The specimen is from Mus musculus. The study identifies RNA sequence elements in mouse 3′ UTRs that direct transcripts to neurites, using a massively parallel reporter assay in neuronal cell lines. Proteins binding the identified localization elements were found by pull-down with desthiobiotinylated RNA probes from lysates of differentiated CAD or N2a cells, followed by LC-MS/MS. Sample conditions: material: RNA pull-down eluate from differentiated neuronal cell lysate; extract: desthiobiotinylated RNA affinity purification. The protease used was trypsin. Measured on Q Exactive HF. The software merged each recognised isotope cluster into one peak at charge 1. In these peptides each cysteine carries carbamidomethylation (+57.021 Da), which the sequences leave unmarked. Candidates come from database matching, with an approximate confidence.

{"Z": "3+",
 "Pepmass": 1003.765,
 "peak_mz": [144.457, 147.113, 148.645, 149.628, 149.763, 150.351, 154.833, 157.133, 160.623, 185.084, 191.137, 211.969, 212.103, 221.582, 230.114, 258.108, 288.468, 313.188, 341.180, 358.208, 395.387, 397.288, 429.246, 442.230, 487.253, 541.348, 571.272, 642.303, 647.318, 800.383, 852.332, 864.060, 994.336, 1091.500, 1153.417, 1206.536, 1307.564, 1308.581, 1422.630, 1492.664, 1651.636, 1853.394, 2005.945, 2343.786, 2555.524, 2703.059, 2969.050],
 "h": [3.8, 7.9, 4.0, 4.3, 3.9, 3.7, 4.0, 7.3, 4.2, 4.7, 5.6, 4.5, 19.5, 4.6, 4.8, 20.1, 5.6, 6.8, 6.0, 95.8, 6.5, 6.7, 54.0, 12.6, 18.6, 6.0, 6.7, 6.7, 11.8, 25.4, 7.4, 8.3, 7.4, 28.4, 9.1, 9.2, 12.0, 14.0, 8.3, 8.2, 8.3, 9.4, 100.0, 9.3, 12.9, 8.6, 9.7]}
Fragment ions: y(1) 147.11, y(3) 358.21, y(4) 429.25, y(6) 647.32, y(10) 1091.50, y(11) 1206.54, y(12) 1307.56, y(14) 1492.66, b(3) 313.19, b(4) 442.23, b(5) 571.27, b(6) 642.30, b(8) 800.38, y(3)-NH3 341.18, a(2) 157.13, internal-PN 212.10, internal-AAS 230.11, internal-QE 258.11
Peptide candidates:
1. ALQEEAASSADDQSGGANTDSLDESMAPNK: 0.90
Modifications: none; Monoisotopic mass: 3008.2789 Da; Matched intensity: 53%; Bonds covered: 13 of 29; Protein match: Double-stranded RNA-specific adenosine deaminase (Adar, Q99MU3); Position in protein: 632-661; Organism: Mus musculus